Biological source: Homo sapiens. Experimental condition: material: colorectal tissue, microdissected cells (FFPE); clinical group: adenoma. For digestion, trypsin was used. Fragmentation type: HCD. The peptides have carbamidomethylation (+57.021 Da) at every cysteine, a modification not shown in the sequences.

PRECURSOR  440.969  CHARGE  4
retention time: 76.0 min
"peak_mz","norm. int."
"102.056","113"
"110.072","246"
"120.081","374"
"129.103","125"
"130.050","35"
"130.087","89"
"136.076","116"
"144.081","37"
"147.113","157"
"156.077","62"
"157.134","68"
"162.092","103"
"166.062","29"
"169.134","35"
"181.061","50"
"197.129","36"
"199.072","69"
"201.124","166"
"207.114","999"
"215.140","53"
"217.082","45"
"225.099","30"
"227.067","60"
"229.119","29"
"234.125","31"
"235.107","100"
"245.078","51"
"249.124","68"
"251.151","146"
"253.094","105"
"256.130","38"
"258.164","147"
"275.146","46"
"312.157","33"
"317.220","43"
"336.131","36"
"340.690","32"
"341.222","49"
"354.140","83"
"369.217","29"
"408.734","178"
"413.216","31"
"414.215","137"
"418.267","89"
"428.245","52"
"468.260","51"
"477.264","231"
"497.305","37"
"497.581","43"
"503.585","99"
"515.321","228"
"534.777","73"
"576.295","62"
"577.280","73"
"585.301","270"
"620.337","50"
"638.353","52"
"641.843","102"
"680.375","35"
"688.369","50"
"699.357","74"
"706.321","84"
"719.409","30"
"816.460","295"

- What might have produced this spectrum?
  SFEDLTDHPVTRSEK - confident

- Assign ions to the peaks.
  102.056: E immonium
110.072: H immonium
120.081: F immonium
129.103: y1-H2O
130.087: y1-NH3
147.113: y1
169.134: int(PV-CO)
197.129: int(PV)
199.072: int(TD-H2O)
201.124: int(VT)
207.114: a2
215.140: int(LT)
217.082: int(TD)
225.099: int(DH-CO)
227.067: int(ED-H2O)
229.119: int(DL)
235.107: b2
245.078: int(ED)
253.094: int(DH)
336.131: int(TDH-H2O)
354.140: int(TDH)
408.734: y7^2
468.260: y8-H2O^2
477.264: y8^2
534.777: y9^2
576.295: y10-H2O^2
585.301: y10^2
620.337: y5
641.843: y11^2
699.357: y12^2
719.409: y6
816.460: y7

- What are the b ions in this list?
  b2.

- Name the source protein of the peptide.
  Disintegrin and metalloproteinase domain-containing protein 17 (ADAM17, P78536), residues 791 to 805.

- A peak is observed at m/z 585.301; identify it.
  m/z: 585.301 | Ion: y10^2 | Description: the last 10 residues (TDHPVTRSEK), charge 2+

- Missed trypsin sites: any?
  1, located after R12.